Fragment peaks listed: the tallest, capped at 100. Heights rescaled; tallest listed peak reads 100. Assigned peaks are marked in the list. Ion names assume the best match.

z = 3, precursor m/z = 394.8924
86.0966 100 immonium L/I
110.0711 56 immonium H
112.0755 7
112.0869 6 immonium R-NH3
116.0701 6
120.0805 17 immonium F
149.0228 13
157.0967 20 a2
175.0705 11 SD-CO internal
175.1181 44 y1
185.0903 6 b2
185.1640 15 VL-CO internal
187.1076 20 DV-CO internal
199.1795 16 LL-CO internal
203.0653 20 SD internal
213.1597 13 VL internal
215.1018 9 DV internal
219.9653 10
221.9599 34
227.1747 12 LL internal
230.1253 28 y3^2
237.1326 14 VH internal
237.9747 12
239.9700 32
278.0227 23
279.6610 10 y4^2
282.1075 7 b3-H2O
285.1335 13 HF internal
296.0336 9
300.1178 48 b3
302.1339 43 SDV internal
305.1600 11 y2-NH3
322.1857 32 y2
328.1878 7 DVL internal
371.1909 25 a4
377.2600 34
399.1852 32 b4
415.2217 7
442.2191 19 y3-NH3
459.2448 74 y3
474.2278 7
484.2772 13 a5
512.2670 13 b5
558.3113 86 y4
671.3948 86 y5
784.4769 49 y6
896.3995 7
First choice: PSDVLLVHFR (prob. 99%)
Elemental formula: C55H87N15O14; Calculated mass: 1181.6557 Da; Share of listed intensity explained: 83%; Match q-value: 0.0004

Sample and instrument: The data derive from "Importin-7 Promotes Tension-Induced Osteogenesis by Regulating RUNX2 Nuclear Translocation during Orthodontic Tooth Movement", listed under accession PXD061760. Material from Rattus norvegicus was analysed. Conditions of this sample: material: bone marrow mesenchymal stem cells (lysate); pull-down: anti-IPO7 antibody; extract: immunoprecipitate. Digestion protease: trypsin. What were the spectra measured on? Q Exactive. Note that fragments of known charge are reported as if singly charged.